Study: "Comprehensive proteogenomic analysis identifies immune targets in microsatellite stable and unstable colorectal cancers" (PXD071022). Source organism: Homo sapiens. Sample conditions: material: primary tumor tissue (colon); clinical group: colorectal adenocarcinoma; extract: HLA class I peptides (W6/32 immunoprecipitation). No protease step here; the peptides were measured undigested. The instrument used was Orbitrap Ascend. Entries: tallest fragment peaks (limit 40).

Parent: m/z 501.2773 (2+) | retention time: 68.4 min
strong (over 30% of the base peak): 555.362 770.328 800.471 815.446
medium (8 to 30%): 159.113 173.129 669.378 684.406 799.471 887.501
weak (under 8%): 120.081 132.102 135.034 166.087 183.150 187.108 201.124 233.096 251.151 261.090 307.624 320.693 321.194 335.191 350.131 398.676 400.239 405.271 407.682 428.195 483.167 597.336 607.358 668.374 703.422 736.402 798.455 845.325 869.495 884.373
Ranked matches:
- SVMEPILGR	0.90
Modifications: none
Molecular formula: C43H76N12O13S
Calculated mass: 1000.5376 Da
Error: +2.5 ppm
Protein match: Perilipin-1 (PLIN1, O60240)
Residues: 504-512
Taxon: Homo sapiens
Measured neutral mass: 1000.540 Da
Order not fixed by the main ion series: S1-V2, P5-R9
Peak labels:
ion	m/z
y5	555.362
y7	815.446
a2	159.113
y6	684.406
b2	187.108